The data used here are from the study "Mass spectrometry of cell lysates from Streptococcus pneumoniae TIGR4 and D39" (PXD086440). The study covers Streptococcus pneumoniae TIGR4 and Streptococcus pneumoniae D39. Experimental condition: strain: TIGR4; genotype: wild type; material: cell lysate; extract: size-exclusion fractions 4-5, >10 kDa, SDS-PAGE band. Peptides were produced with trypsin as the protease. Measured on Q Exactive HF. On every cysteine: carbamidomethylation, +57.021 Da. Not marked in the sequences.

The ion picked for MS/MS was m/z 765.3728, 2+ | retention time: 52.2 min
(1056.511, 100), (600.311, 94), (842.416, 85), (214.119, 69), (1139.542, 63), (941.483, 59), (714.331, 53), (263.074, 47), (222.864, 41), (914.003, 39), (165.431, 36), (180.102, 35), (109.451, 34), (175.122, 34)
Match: GGVIM(ox)DVQNPEQAR
Probability correct: 0.90
Mods: oxidation on M5 | Error: +0.4 ppm | Intensity explained: 64% | Backbone bonds with an ion: 6 of 13 | From protein: Pyridoxal 5'-phosphate synthase subunit PdxS (pdxS, Q04JN5) | Precursor neutral mass: 1528.731 Da
Fragment assignments:
(1056.511, 100) (y9), (600.311, 94) (y5), (842.416, 85) (y7), (214.119, 69) (b3), (1139.542, 63) (y10-CH4SO), (941.483, 59) (y8), (714.331, 53) (none), (263.074, 47) (none), (222.864, 41) (none), (914.003, 39) (none), (165.431, 36) (none), (180.102, 35) (none), (109.451, 34) (none), (175.122, 34) (y1)